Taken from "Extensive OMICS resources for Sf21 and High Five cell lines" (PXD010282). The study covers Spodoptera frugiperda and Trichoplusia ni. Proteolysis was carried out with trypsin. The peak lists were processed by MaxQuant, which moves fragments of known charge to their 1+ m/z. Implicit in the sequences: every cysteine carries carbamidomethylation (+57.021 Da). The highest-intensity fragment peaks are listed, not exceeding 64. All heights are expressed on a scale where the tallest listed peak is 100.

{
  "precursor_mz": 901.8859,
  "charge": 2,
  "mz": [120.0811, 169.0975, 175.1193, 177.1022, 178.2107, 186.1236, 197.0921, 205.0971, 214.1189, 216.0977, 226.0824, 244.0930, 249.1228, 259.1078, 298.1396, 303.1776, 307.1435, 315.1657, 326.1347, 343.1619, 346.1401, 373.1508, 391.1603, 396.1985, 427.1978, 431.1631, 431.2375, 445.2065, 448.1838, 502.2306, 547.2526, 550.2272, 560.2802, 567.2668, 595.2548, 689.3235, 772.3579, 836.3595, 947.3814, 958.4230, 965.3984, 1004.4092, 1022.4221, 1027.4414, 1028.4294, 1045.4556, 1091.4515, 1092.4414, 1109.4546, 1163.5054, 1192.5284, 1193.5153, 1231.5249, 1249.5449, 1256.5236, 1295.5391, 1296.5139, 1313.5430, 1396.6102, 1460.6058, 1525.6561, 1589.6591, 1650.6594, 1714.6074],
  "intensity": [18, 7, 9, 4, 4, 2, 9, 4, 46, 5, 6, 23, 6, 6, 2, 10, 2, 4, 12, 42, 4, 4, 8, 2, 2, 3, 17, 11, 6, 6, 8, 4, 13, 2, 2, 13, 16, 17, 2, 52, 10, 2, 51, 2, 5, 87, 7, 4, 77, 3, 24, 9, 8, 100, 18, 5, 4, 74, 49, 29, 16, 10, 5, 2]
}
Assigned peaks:
m/z 175.1193: y1
m/z 303.1776: y2
m/z 431.2375: y3
m/z 560.2802: y4
m/z 689.3235: y5
m/z 836.3595: y6
m/z 965.3984: y7
m/z 1022.4221: y8
m/z 1109.4546: y9
m/z 1256.5236: y10
m/z 1313.5430: y11
m/z 1460.6058: y12
m/z 1589.6591: y13
m/z 214.1189: b2
m/z 343.1619: b3
m/z 547.2526: b5
m/z 772.3579: y6-64
m/z 947.3814: y7-18
m/z 958.4230: y8-64
m/z 1004.4092: y8-18
m/z 1045.4556: y9-64
m/z 1091.4515: y9-18
m/z 1192.5284: y10-64
m/z 1249.5449: y11-64
m/z 1295.5391: y11-18
m/z 1296.5139: y11-17
m/z 1396.6102: y12-64
m/z 1525.6561: y13-64
m/z 197.0921: b2-17
m/z 326.1347: b3-17
m/z 186.1236: a2
m/z 315.1657: a3
m/z 177.1022: int. FG-28
m/z 205.0971: int. FG
m/z 216.0977: int. NE-28
m/z 226.0824: int. NE-18
m/z 244.0930: int. NE
m/z 373.1508: int. NEF-18
m/z 391.1603: int. NEF
m/z 448.1838: int. NEFG
m/z 120.0811: imm(F)
Likeliest peptide: VNEFGFSGEM[+15.9949]EEQQR
Assignment confidence: high
Other contenders: nothing close
Chemical formula: C75H111N21O29S
Monoisotopic mass: 1801.7577 Da
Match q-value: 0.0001
Organism: Trichoplusia ni
Precursor neutral mass: 1801.757 Da